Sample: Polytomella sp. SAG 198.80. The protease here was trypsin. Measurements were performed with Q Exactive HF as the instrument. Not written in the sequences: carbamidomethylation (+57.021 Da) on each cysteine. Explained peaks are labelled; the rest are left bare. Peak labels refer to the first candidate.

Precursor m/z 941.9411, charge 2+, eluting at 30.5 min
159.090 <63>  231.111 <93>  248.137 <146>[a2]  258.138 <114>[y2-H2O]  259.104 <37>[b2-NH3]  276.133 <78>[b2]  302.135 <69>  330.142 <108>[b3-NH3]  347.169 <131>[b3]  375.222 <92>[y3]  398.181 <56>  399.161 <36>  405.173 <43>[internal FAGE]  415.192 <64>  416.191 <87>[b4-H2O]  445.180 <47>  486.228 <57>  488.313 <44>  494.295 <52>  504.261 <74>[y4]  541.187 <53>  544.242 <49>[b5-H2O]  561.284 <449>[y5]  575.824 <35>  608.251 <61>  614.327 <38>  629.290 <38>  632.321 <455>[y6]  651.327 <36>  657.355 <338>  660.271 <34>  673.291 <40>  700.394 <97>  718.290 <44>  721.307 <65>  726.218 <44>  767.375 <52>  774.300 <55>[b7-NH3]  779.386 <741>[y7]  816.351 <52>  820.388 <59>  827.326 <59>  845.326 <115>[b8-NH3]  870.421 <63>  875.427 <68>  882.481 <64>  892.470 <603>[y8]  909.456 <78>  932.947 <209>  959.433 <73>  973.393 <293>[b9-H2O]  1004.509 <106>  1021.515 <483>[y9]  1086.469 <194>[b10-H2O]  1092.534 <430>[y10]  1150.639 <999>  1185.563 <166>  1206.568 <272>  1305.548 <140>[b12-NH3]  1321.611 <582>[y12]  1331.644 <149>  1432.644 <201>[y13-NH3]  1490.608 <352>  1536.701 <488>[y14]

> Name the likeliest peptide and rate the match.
{"QFASQDNAELFAGEVEK": "very strong"}

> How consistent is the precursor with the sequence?
Error -3.6 ppm vs. calculated m/z 941.9445.